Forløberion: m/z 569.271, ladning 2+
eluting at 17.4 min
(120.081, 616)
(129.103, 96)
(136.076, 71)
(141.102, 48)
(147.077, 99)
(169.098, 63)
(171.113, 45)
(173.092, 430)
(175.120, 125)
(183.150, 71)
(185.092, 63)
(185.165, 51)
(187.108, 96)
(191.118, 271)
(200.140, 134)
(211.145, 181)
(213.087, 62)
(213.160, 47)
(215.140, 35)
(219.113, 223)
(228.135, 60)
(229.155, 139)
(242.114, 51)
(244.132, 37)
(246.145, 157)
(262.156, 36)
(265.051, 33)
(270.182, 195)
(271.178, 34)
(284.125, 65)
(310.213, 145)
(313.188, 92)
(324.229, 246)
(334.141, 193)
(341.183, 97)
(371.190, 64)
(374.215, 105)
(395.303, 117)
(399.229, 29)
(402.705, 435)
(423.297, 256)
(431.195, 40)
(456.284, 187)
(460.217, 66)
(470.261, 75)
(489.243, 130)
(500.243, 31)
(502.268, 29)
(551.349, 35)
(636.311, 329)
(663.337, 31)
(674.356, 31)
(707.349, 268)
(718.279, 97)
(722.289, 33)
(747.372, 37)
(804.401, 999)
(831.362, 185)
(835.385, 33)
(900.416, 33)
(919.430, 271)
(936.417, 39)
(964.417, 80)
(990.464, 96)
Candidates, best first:
* FADPAFDQAR | 99%
Formula: C51H72N14O16
Matched intensity: 52%
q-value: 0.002
Measured neutral mass: 1136.527 Da
Peptide ends: one end was not made by the enzyme
Fragment ions: {"immonium F": 120.081, "int PA-28": 141.102, "int PA": 169.098, "y1": 175.120, "int DP-28": 185.092, "a2": 191.118, "int DP": 213.087, "b2": 219.113, "int ADP": 284.125, "b3": 334.141, "y3": 374.215, "y7^2": 402.705, "b4": 431.195, "y8^2": 460.217, "y4": 489.243, "y5": 636.311, "y6": 707.349, "y7": 804.401, "y8": 919.430, "y9": 990.464}

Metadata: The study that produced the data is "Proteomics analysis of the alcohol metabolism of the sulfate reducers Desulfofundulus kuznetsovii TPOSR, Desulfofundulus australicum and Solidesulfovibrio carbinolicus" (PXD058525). Recorded for this sample: organism: Desulfofundulus kuznetsovii; strain: TPOSR; material: cells; genotype: wild type; treatment: electron donor: lactate (control); dose: 20 mM; time: mid-exponential phase; setting: 55 °C. Proteins were cut into peptides with trypsin. The instrument was Orbitrap Exploris 480, and the fragmentation method was HCD.